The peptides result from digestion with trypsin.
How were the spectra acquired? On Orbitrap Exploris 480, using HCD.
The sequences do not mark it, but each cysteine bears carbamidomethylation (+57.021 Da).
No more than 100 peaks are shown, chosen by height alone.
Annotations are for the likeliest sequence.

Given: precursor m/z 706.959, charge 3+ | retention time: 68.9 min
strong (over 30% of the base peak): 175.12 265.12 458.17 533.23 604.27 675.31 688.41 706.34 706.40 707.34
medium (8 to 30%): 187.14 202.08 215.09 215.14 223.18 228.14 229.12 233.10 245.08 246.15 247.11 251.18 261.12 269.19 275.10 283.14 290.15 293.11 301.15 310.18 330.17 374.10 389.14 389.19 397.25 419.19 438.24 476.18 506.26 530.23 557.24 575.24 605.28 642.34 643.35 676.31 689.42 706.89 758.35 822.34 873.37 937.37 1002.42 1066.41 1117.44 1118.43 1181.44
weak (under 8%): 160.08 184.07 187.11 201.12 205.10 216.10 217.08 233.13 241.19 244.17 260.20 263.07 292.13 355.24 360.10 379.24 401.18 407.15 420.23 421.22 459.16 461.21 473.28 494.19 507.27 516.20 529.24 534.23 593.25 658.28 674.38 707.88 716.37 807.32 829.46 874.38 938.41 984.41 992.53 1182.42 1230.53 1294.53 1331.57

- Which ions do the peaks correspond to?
  - y1, 175.12
- a2, 265.12
- b2-H2O, 275.10
- int. NSV-H2O, 283.14
- y2, 290.15
- b2, 293.11
- int. NSV, 301.15
- int. TLD, 330.17
- int. DED, 360.10
- b3-H2O, 389.14
- y3-H2O, 401.18
- b3, 407.15
- y3, 419.19
- int. MTLD, 461.21
- b4-H2O, 476.18
- b4, 494.19
- y4-NH3, 516.20
- y4, 533.23
- y4 13C, 534.23
- b5-H2O, 575.24
- y5, 604.27
- y5 13C, 605.28
- y6-NH3, 658.28
- y6, 675.31
- y6 13C, 676.31
- y7-CH4SO, 758.35
- y7, 822.34
- y8-CH4SO, 873.37
- y8-CH4SO 13C, 874.38
- y8, 937.37
- y9-CH4SO, 1002.42
- y9, 1066.41
- y10-CH4SO, 1117.44
- y10, 1181.44
- y11-CH4SO, 1230.53
- y11, 1294.53
- y12-CH4SO, 1331.57

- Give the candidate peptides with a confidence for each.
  {"EYNSVMTLDEDM[Oxidation]AANEDR": "99%"}

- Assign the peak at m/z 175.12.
  The peak at m/z 175.12 is the ion y1, which here means the last residue (R), charge 1+.

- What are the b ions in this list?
  b2, b3 and b4.